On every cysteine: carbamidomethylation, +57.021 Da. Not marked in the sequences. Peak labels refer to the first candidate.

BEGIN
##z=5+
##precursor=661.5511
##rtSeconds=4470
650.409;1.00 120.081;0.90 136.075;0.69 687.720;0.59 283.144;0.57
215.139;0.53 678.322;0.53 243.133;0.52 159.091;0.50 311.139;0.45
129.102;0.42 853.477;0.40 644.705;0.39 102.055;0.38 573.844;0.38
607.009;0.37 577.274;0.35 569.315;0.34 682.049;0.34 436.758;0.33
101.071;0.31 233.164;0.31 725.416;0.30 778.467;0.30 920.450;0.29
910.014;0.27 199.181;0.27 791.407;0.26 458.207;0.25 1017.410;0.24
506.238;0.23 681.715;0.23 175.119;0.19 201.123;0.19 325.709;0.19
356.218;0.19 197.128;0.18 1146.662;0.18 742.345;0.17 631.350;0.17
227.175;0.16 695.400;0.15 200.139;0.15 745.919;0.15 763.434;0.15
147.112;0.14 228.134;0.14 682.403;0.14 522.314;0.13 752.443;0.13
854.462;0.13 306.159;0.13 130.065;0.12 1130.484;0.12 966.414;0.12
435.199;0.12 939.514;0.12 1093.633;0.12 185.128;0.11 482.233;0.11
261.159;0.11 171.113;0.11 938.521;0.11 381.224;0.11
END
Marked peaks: 101.07 [imm. Q] | 102.06 [imm. E] | 120.08 [imm. F] | 129.10 [y1-H2O] | 136.08 [imm. Y] | 147.11 [y1] | 171.11 [int AV] | 199.18 [int LL-CO] | 200.14 [y3-NH3++] | 201.12 [int LS] | 215.14 [int EL-CO] | 227.18 [int LL] | 228.13 [int VQ] | 233.16 [int FL-CO] | 243.13 [int EL] | 261.16 [int FL] | 283.14 [a2] | 311.14 [b2] | 325.71 [y5++] | 356.22 [int ELL] | 381.22 [y6-NH3++] | 458.21 [b3] | 569.32 [y15+++] | 573.84 [y10++] | 607.01 [y16+++] | 631.35 [y11++] | 644.71 [y17+++] | 650.41 [y5] | 687.72 [y18+++] | 695.40 [y12++] | 725.42 [y19+++] | 745.92 [y13++] | 778.47 [y6] | 853.48 [y15++] | 910.01 [y16++] | 1017.41 [b8] | 1146.66 [y10]
Match: FYFLSDDELLEILSQTKDPTAVQPHLRK (confident)
Theoretical neutral mass: 3302.7187 Da
Matched intensity: 69%
From protein: Dynein axonemal heavy chain 1 (DNAH1, Q9P2D7)
Residues: 1328-1355
Protein's organism: Homo sapiens

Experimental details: Organism: Homo sapiens. Experimental condition: material: ejaculated spermatozoa. Proteolysis: trypsin. How were the ions fragmented? By HCD.